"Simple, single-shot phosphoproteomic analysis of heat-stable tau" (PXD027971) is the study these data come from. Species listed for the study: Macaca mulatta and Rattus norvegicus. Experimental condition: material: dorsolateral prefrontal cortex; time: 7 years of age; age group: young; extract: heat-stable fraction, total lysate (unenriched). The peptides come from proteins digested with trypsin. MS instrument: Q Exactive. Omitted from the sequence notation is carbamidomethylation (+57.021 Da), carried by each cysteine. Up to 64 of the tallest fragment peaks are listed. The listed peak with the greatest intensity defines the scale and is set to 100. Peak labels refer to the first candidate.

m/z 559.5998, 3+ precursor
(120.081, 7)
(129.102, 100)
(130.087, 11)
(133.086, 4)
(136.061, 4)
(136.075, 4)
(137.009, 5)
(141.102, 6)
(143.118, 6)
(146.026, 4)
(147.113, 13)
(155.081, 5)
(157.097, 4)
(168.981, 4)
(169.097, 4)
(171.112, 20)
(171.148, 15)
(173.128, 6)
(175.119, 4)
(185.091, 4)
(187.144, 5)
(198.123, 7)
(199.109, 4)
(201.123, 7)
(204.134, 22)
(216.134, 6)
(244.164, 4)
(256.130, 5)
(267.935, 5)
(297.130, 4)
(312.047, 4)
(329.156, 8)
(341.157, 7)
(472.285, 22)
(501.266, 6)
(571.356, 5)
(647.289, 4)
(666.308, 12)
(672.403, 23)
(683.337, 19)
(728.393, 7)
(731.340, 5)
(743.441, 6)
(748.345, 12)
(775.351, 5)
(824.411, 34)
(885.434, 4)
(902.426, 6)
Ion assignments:
147.113	y1 +K
204.134	y2 +G
748.345	y8
647.289	y13++
216.134	b2 +KS
157.097	b3++ +P
129.102	y1-H2O
130.087	y1-NH3
198.123	b2-H2O
199.109	b2-NH3
256.130	int SPA
120.081	imm. F
Candidate: KSPASSFSHSTPSGN[+0.9840]GK [85%]
PTMs: deamidation on N15
Elemental formula: C70H109N21O27
Mass error: -1.6 ppm
Intensity explained: 40%
Bonds covered: 6 of 16
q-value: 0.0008
Order taken from the database: K1-S2, S5-H9, S10-N15